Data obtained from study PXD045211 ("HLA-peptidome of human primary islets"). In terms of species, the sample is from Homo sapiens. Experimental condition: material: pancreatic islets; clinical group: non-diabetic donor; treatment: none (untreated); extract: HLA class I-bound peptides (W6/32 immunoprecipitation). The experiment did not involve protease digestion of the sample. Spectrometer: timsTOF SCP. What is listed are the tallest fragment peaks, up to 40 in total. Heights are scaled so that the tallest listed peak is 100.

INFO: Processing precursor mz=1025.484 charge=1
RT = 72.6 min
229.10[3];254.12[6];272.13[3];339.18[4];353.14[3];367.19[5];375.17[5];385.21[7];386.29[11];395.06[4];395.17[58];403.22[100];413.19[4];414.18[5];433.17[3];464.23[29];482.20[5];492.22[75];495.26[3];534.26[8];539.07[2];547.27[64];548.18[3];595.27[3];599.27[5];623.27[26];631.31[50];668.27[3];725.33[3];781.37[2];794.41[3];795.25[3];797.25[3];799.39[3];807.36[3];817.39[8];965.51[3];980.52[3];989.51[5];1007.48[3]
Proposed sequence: [Gln->pyro-Glu]-QPWPMPSSL - high
Modified residues: cyclisation to pyroglutamate on the N-terminus
Elemental formula: C48H68N10O13S
Bond coverage: 5 of 8
From protein: NAD-capped RNA hydrolase NUDT12 (NUDT12, Q9BQG2)
Neutral mass: 1024.477 Da
Ion assignments: internal PM (229.10), internal PSS-18 (254.12), internal PSS (272.13), y4-18 (385.21), b3 (395.17), y4 (403.22), internal PMPS (413.19), a4 (464.23), b4 (492.22), y5 (534.26), a5 (595.27), b5 (623.27), y6 (631.31), y7-18 (799.39), b7 (807.36), y7 (817.39), prec-18 (1007.48)